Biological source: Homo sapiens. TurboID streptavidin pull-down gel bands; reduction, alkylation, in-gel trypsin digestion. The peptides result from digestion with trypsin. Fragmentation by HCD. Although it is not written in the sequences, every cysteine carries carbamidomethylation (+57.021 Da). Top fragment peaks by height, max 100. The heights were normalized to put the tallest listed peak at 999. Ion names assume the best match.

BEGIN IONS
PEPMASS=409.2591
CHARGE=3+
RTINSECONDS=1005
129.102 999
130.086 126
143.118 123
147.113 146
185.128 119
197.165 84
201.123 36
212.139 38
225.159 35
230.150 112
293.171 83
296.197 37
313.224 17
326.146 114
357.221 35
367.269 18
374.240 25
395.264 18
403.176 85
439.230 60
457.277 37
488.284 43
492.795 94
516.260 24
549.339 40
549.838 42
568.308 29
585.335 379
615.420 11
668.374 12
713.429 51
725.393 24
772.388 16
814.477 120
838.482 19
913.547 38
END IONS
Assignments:
ion	m/z
y1-H2O	129.102
y5	585.335
y1	147.113
y1-NH3	130.086
y7	814.477
internal LA	185.128
internal PNN	326.146
internal TK	230.150
y9^2	492.795
y5^2	293.171
internal PNNI	439.230
y6	713.429
y4	488.284
y10^2 M+1	549.838
y10^2	549.339
internal TK-H2O	212.139
y8	913.547
y8^2	457.277
b3-NH3	296.197
internal VT	201.123
b2-NH3	225.159
y6^2	357.221
y5-NH3	568.308
y3	374.240
b4-NH3	395.264
b3	313.224
Top candidate: KLAVTKPNNIK
Posterior probability: 99%
Modifications: none
Elemental formula: C55H100N16O15
Error: +0.1 ppm
Intensity explained: 87%
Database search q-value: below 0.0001
Protein: DNA polymerase alpha catalytic subunit (POLA1, P09884)
Position in protein: 125-135
Protein's organism: Homo sapiens
Order not shown by the fragments: N9-I10